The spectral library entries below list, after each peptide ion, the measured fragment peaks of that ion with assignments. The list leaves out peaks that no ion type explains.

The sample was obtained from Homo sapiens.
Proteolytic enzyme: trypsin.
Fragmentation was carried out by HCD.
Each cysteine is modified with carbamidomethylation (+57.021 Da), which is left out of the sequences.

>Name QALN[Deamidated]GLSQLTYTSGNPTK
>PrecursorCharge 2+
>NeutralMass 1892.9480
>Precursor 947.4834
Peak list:
101.071|139 (a1)
129.103|436 (y1-H2O)
130.086|132 (y1-NH3)
136.076|312 (immonium Y)
147.113|261 (y1)
172.108|363 (a2)
199.109|100 (internal-PT)
200.103|584 (b2)
216.098|103 (internal-SQ)
229.118|84 (internal-LN[Deamidated])
286.140|451 (internal-LN[Deamidated]G)
296.161|283 (b3-NH3)
313.188|561 (b3)
329.182|113 (internal-LSQ)
345.213|503 (y3)
357.178|109 (internal-ALN[Deamidated]G)
410.204|282 (b4-H2O)
467.224|112 (b5-H2O)
468.208|722 (b5-NH3)
485.237|150 (b5)
516.279|109 (y5)
603.308|400 (y6)
704.359|482 (y7)
867.426|498 (y8)
938.482|503 (precursor-H2O²⁺)
968.469|999 (y9)
1081.555|615 (y10)
1172.590|86 (b11-H2O)
1209.609|358 (y11)
1279.625|104 (y12-NH3)
1296.644|942 (y12)
1409.730|106 (y13)
1466.747|293 (y14)
1581.774|349 (y15)
//
Est. probability: 0.99

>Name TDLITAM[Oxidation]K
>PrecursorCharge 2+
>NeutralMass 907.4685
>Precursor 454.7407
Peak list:
129.102|175 (y1-H2O)
130.086|65 (y1-NH3)
145.097|75 (internal-TA-CO)
147.112|106 (y1)
173.091|39 (internal-TA)
189.086|375 (a2)
199.071|56 (b2-H2O)
199.180|146 (internal-LI-CO)
201.123|89 (internal-DL-CO)
215.138|46 (internal-IT)
217.081|865 (b2)
219.080|33 (internal-AM[Oxidation])
227.175|66 (internal-LI)
229.117|65 (internal-DL)
230.149|97 (y2-CH4SO)
276.135|33 (y2-H2O)
294.147|285 (y2)
301.186|89 (y3-CH4SO)
302.168|61 (a3)
312.153|70 (b3-H2O)
320.126|42 (internal-TAM[Oxidation])
330.165|406 (b3)
365.184|219 (y3)
402.233|530 (y4-CH4SO)
433.209|49 (internal-ITAM[Oxidation])
445.734|31 (precursor-H2O²⁺)
466.232|999 (y4)
515.318|397 (y5-CH4SO)
561.309|56 (y5-H2O)
579.315|671 (y5)
628.401|544 (y6-CH4SO)
674.388|31 (y6-H2O)
692.399|588 (y6)
743.428|133 (y7-CH4SO)
807.425|168 (y7)
//
Est. probability: 0.99

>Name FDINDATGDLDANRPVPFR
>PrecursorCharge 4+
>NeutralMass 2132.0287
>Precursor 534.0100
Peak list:
120.081|999 (immonium F)
175.119|371 (y1)
235.107|83 (a2)
263.102|147 (b2)
294.180|331 (internal-PVP)
343.162|110 (internal-DIN)
402.212|91 (y3-NH3)
419.239|103 (y3)
478.774|372 (y8²⁺)
490.231|80 (b4)
536.287|475 (y9²⁺)
592.830|488 (y10²⁺)
605.253|204 (b5)
615.362|231 (y5)
678.852|504 (y12²⁺)
729.379|254 (y13²⁺)
755.890|109 (y14-H2O²⁺)
870.429|127 (y16-H2O²⁺)
//
Est. probability: 0.99

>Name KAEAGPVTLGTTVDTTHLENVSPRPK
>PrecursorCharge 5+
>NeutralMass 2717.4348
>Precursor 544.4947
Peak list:
110.072|588 (immonium H)
129.103|904 (y1-H2O)
130.087|364 (y1-NH3)
143.118|286 (internal-LG-CO)
147.113|447 (y1)
171.113|174 (internal-LG)
173.129|469 (internal-VT-CO)
187.145|669 (internal-TL-CO)
201.124|375 (internal-VT)
215.139|231 (internal-TL)
277.651|208 (b6²⁺)
368.704|176 (b8-H2O²⁺)
377.708|202 (b8²⁺)
457.241|949 (b5)
497.320|709 (y4)
584.353|497 (y5)
588.829|162 (y10²⁺)
653.364|614 (b7)
689.879|260 (y12²⁺)
736.400|444 (b8-H2O)
747.390|999 (y13²⁺)
754.410|616 (b8)
796.924|572 (y14²⁺)
847.447|370 (y15²⁺)
917.478|244 (y17-H2O²⁺)
1039.590|239 (y9)
//
Est. probability: 0.99

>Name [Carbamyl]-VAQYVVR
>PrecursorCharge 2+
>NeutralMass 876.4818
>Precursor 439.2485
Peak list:
72.081|575 (immonium V)
84.045|35 (immonium Q-NH3)
101.071|152 (immonium Q)
115.087|999 (a1)
143.082|570 (b1)
175.118|167 (y1)
200.103|51 (internal-AQ)
214.118|171 (b2)
274.187|113 (y2)
373.257|53 (y3)
536.317|229 (y4)
664.373|133 (y5)
735.412|124 (y6)
//
Est. probability: 0.99